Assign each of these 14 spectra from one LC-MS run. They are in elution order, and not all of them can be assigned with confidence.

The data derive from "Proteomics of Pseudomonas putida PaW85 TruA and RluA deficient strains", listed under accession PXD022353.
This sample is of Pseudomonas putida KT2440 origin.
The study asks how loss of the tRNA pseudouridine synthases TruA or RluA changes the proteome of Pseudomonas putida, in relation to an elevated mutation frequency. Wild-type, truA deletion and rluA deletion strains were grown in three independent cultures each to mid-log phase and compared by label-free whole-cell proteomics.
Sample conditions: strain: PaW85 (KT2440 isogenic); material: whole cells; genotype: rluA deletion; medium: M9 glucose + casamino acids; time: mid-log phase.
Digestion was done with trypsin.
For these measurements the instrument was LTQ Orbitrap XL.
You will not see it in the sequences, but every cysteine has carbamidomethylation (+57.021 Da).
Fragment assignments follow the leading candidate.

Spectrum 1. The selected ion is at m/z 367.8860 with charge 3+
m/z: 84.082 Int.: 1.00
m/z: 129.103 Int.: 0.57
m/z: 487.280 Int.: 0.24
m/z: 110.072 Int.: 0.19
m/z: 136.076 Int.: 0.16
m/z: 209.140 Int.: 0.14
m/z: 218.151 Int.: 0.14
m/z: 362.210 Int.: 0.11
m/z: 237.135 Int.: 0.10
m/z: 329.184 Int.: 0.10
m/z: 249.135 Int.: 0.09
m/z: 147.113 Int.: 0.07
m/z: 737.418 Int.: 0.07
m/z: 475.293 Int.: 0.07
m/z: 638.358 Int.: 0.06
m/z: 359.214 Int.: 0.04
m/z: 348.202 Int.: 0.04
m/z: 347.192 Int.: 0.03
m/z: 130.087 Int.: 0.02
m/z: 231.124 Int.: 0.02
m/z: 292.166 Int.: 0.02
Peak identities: y1 = 147.113 | y2 = 218.151 | y3 = 347.192 | y4 = 475.293 | y5 = 638.358 | y6 = 737.418 | y8++ = 487.280 | y1-H2O = 129.103 | y1-NH3 = 130.087 | y3-H2O = 329.184 | b2-NH3 = 249.135 | b3-NH3 = 348.202 | prec-NH3+++ = 362.210 | int HV-CO = 209.140 | int HV = 237.135 | int YK = 292.166 | immonium K-NH3 = 84.082 | immonium H = 110.072 | immonium Y = 136.076
Proposed sequence: KHVVYKEAK 99%
Bond coverage: 7 of 8; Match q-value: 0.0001; Protein: Large ribosomal subunit protein bL33 (rpmG, Q88CA0)

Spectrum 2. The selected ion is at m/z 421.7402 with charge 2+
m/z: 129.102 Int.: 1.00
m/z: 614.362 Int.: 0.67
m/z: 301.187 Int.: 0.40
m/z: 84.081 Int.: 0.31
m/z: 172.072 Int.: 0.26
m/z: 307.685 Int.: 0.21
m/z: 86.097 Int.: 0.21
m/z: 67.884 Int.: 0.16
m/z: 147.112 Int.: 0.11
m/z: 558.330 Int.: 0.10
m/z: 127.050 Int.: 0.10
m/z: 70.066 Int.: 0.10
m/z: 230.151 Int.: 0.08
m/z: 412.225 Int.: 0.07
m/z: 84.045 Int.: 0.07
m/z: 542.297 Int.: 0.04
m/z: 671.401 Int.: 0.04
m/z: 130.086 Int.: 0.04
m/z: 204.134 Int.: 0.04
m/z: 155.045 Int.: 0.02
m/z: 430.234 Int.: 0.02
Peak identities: y1 = 147.112 | y2 = 204.134 | y3 = 301.187 | y4 = 430.234 | y5 = 558.330 | y6 = 671.401 | b2 = 172.072 | b5 = 542.297 | y1-H2O = 129.102 | y1-NH3 = 130.086 | y4-H2O = 412.225 | b2-NH3 = 155.045 | immonium P = 70.066 | immonium E-H2O = 84.045 | immonium K-NH3 = 84.081 | immonium L/I = 86.097
Proposed sequence: GNLKEPGK 99%
Bond coverage: 6 of 7; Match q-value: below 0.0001; Protein: Glutamine--tRNA ligase (glnS, Q88IU5)

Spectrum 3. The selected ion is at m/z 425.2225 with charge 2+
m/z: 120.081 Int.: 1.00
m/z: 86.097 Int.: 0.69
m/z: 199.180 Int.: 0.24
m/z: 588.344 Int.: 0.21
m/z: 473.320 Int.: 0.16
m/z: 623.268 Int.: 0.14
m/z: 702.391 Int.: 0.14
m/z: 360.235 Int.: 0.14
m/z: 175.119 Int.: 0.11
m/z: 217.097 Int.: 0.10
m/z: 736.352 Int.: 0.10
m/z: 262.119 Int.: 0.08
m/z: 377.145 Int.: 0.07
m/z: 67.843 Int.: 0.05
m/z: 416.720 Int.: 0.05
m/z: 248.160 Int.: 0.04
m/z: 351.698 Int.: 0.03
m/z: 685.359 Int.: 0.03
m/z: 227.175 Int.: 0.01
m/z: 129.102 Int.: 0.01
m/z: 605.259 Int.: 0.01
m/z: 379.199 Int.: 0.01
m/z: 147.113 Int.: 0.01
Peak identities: y1 = 147.113 | y2 = 248.160 | y3 = 379.199 | y5 = 623.268 | y6 = 736.352 | b2 = 227.175 | y1-H2O = 129.102 | y5-H2O = 605.259 | a2 = 199.180 | immonium L/I = 86.097
Proposed sequence: LLEDMTK 99%
Bond coverage: 5 of 6; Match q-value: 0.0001; Protein: DUF2059 domain-containing protein (PP_1756, Q88M19)

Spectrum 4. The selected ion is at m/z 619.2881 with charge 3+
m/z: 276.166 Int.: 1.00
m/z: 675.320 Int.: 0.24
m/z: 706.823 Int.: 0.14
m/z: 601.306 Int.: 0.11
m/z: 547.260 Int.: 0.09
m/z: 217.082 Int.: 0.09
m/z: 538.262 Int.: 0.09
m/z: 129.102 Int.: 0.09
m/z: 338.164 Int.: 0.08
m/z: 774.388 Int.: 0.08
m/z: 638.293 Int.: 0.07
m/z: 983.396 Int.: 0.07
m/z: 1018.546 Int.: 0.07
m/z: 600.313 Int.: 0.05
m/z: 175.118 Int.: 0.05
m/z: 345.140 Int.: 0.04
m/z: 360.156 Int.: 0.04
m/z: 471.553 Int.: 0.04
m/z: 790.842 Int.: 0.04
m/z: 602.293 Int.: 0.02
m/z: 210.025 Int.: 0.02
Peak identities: y1 = 175.118 | y2 = 276.166 | y4 = 538.262 | y5 = 675.320 | y5++ = 338.164 | y6 = 774.388 | y12++ = 706.823 | y15+++ = 547.260 | b2 = 217.082 | b4 = 345.140 | b7 = 638.293 | b10 = 983.396 | b15++ = 790.842
Proposed sequence: TDAGVHGCGQVVHFDTR 99%
Bond coverage: 10 of 16; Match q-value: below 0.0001; Protein: tRNA pseudouridine synthase A (truA, A0A140FW51)

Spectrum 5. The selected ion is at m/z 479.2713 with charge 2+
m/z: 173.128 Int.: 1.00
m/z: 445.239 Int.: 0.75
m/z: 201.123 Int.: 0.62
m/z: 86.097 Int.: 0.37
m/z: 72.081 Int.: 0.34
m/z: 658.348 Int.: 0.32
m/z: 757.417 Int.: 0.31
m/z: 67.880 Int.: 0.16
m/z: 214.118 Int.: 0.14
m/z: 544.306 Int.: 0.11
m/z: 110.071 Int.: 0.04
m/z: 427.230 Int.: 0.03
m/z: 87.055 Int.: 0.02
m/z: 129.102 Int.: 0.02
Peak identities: y5 = 445.239 | y6 = 544.306 | y7 = 658.348 | y8 = 757.417 | b2 = 201.123 | y1-H2O = 129.102 | y5-H2O = 427.230 | y5-H2O++ = 214.118 | a2 = 173.128 | immonium V = 72.081 | immonium L/I = 86.097 | immonium N = 87.055
Proposed sequence: SLVNVPGGSK 90%
Bond coverage: 4 of 9; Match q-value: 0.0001

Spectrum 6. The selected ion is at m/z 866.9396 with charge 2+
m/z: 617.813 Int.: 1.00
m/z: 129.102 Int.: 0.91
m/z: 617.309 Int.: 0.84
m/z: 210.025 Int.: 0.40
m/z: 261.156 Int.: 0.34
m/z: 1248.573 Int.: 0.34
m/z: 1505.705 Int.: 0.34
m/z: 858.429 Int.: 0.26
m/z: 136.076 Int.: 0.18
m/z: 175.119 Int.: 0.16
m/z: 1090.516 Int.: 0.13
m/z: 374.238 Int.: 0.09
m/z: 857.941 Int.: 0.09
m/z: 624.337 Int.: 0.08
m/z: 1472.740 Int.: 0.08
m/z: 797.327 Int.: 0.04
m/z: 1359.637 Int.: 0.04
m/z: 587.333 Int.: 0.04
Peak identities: y2 = 261.156 | y3 = 374.238 | y5 = 624.337 | y9 = 1090.516 | y11 = 1248.573 | y14 = 1505.705 | b13 = 1359.637 | b14 = 1472.740 | y1-H2O = 129.102 | prec-H2O++ = 857.941 | prec-NH3++ = 858.429 | immonium Y = 136.076
Proposed sequence: KVGSISASSYESYLNK 90%
Bond coverage: 6 of 15; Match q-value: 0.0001; Protein: Amino acid ABC transporter, periplasmic amino acid-binding protein (PP_0657, Q88Q41)

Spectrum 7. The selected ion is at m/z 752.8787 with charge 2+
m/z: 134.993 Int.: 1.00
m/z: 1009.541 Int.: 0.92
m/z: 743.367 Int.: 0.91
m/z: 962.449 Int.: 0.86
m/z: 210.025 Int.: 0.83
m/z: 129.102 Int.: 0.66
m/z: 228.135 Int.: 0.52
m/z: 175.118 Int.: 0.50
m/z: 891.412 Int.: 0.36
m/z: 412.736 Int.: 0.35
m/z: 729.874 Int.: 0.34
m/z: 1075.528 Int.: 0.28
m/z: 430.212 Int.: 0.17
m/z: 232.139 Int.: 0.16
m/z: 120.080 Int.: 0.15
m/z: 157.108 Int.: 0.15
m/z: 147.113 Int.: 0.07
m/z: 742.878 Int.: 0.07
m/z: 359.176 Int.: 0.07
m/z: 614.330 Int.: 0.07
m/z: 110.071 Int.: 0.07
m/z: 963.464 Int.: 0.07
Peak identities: y1 = 175.118 | y2 = 232.139 | y9 = 891.412 | y10 = 962.449 | y11 = 1075.528 | b2 = 228.135 | b3 = 359.176 | b4 = 430.212 | b6 = 614.330 | y1-H2O = 157.108
Proposed sequence: LNMAIADGSVSVDGR 90%
Bond coverage: 7 of 14; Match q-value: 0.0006; Protein: 3-hydroxydecanoyl-[acyl-carrier-protein] dehydratase (fabA, Q88FC4)

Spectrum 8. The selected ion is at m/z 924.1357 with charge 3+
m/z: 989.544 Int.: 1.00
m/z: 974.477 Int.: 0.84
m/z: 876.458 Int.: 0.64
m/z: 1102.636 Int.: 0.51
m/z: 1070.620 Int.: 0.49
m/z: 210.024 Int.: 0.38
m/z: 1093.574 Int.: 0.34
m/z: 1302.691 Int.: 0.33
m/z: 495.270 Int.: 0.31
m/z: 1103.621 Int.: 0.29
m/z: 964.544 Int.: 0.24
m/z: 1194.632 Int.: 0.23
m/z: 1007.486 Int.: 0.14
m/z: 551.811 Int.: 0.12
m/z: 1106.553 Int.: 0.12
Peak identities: y8 = 964.544 | y9 = 1093.574 | y10 = 1194.632 | b9 = 876.458 | b10 = 989.544 | b10++ = 495.270 | b11 = 1102.636 | b11++ = 551.811 | b13 = 1302.691
Proposed sequence: AIVHPATGEILAECNTEM(+15.99)TTELLIK 90%
Bond coverage: 7 of 24; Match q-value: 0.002; Protein: DNA-directed RNA polymerase subunit beta (rpoB, Q88QP2)

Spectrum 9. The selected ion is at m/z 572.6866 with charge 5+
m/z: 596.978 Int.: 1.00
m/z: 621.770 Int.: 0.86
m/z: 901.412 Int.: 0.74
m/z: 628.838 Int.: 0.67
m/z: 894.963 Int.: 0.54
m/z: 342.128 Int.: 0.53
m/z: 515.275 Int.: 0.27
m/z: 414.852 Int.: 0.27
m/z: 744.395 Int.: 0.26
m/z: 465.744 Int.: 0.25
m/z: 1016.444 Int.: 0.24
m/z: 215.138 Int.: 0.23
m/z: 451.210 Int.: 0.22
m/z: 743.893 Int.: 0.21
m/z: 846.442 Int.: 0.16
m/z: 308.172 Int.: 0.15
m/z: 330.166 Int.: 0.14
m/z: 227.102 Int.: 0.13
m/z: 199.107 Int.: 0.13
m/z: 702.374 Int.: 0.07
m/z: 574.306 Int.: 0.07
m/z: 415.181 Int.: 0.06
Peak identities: y4 = 574.306 | y7 = 901.412 | y7++ = 451.210 | y8 = 1016.444 | y10++ = 621.770 | y10+++ = 414.852 | b3 = 308.172 | b9++ = 465.744 | b10++ = 515.275 | b12++ = 628.838 | b13++ = 702.374 | b14-H2O++ = 743.893 | int PE-CO = 199.107 | int TL = 215.138 | int PE = 227.102 | int PED = 342.128 | b14-H2O++ isotope = 744.395
Proposed sequence: GIHIDGISHVINFTLPEDPDDYVHR 90%
Bond coverage: 9 of 24; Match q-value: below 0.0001; Protein: ATP-dependent RNA helicase RhlB (rhlB, Q88NB7)

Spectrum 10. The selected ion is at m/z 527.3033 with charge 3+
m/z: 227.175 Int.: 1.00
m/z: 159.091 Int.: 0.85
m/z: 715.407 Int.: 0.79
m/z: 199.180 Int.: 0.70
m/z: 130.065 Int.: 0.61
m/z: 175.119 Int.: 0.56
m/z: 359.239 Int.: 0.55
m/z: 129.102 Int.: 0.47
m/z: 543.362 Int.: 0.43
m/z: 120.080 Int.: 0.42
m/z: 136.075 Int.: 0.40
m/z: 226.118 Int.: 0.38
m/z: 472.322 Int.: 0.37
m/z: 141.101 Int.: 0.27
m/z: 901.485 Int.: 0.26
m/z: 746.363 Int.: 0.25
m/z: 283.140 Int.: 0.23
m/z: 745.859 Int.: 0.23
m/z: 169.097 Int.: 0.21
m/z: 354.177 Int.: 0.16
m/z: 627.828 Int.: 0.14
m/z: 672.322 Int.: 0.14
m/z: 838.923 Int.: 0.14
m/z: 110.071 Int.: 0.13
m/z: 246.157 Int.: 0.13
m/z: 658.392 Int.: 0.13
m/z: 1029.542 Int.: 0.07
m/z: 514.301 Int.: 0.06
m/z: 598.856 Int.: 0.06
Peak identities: y1 = 175.119 | y2 = 246.157 | y3 = 359.239 | y4 = 472.322 | y5 = 543.362 | y6 = 658.392 | y7 = 715.407 | y8 = 901.485 | y10 = 1029.542 | y12++ = 627.828 | b2 = 227.175 | a2 = 199.180 | int PQ = 226.118 | int PQG = 283.140 | int PQGA = 354.177 | immonium W = 159.091
Proposed sequence: LLVPQGAWGDALIAR 50%; LLVPQGAWGDALLAR 50%

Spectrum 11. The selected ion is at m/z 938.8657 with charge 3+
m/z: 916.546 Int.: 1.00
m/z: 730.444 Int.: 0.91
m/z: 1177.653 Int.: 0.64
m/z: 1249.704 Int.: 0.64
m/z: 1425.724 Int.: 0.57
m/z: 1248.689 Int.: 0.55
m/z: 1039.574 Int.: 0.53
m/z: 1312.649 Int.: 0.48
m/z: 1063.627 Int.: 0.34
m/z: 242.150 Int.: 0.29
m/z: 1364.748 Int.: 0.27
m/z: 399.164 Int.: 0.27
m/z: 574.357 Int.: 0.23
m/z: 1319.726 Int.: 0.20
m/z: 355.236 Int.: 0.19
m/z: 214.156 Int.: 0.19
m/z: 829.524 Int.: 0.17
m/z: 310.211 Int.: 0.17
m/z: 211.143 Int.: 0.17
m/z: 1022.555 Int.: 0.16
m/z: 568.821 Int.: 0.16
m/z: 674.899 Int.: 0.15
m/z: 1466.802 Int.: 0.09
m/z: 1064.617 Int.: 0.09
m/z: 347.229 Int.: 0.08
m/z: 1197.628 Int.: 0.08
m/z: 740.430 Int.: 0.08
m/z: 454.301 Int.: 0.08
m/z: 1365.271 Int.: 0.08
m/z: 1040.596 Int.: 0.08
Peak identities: y3 = 347.229 | y5 = 574.357 | y7 = 730.444 | y8 = 829.524 | y9 = 916.546 | y10 = 1063.627 | y11 = 1177.653 | y12 = 1248.689 | y13 = 1319.726 | y14 = 1466.802 | b2 = 242.150 | b3 = 355.236 | b10 = 1039.574 | b11++ = 568.821 | b12 = 1249.704 | b13++ = 674.899 | b10-NH3 = 1022.555 | a2 = 214.156 | int IP = 211.143 | int PIV = 310.211
Proposed sequence: QLLAEAGKDIPIVFAANFSVGVNLSLK 99%
Bond coverage: 15 of 26; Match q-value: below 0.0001; Protein: 4-hydroxy-tetrahydrodipicolinate reductase (dapB, Q88DU4)

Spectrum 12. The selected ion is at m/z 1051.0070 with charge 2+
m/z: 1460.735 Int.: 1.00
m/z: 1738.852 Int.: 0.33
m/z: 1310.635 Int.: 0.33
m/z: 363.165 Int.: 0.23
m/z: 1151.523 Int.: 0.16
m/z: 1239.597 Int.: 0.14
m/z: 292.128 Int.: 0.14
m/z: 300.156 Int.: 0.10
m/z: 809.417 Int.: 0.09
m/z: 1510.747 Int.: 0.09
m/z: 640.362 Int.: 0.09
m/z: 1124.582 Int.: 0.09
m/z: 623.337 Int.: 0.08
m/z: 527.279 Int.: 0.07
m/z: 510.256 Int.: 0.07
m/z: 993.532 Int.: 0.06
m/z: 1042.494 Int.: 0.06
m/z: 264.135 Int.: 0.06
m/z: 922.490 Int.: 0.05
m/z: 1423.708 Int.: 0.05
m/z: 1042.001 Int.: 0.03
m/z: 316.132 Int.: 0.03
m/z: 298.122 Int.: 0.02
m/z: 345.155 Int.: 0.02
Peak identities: y7 = 809.417 | y8 = 922.490 | y9 = 993.532 | y10 = 1124.582 | y11 = 1239.597 | y12 = 1310.635 | y13 = 1423.708 | y14 = 1510.747 | y16 = 1738.852 | b2 = 292.128 | b3 = 363.165 | b3-H2O = 345.155 | a2 = 264.135 | prec-H2O++ = 1042.001 | prec-NH3++ = 1042.494 | int PMS-H2O = 298.122 | int IAD = 300.156 | int PMS = 316.132
Proposed sequence: QYAPMSIADMALSLYAAER 99%
Bond coverage: 10 of 18; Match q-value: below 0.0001; Protein: ATP synthase subunit alpha (atpA, Q88BX2)

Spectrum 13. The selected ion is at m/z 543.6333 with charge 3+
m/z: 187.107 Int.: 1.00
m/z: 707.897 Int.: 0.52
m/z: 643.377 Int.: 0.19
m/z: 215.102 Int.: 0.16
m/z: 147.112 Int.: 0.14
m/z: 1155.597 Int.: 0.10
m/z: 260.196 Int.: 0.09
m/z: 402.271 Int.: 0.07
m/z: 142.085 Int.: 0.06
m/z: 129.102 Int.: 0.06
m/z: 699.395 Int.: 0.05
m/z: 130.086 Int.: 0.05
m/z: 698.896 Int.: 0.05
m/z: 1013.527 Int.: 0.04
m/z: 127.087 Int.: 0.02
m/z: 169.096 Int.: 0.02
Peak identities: y1 = 147.112 | y2 = 260.196 | y4 = 402.271 | y12++ = 643.377 | y13++ = 707.897 | b2 = 215.102 | y1-H2O = 129.102 | y1-NH3 = 130.086 | y13-H2O++ = 698.896 | a2 = 187.107 | y13-H2O++ isotope = 699.395
Proposed sequence: DVESIIRDLADAALK 45%; DVESIIRDLADAAIK 45%

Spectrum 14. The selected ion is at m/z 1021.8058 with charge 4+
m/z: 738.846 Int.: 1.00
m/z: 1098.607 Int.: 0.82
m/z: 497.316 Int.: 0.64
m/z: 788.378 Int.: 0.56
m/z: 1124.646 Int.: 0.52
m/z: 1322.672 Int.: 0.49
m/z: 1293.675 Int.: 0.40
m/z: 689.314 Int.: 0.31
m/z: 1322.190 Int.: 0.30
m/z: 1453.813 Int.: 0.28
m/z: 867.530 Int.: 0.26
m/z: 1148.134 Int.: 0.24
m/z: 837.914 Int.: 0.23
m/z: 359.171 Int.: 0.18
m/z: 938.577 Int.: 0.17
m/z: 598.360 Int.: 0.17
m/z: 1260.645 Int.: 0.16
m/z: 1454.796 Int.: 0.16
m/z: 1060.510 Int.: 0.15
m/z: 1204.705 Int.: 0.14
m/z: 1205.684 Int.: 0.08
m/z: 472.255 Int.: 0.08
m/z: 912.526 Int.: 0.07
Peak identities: y4 = 497.316 | y5 = 598.360 | y8 = 867.530 | y9 = 938.577 | y10 = 1124.646 | y13 = 1453.813 | y23++ = 1205.684 | b3 = 359.171 | b4 = 472.255 | b13++ = 738.846 | b14++ = 788.378 | b15++ = 837.914
Proposed sequence: VVCLFDTERGPMAVVLVGAM(+15.99)IVASVETVWAGLVTPPKR 90%
Bond coverage: 11 of 37; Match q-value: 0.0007; Protein: Phosphatidylserine decarboxylase proenzyme (psd, A0A9X8HIP3)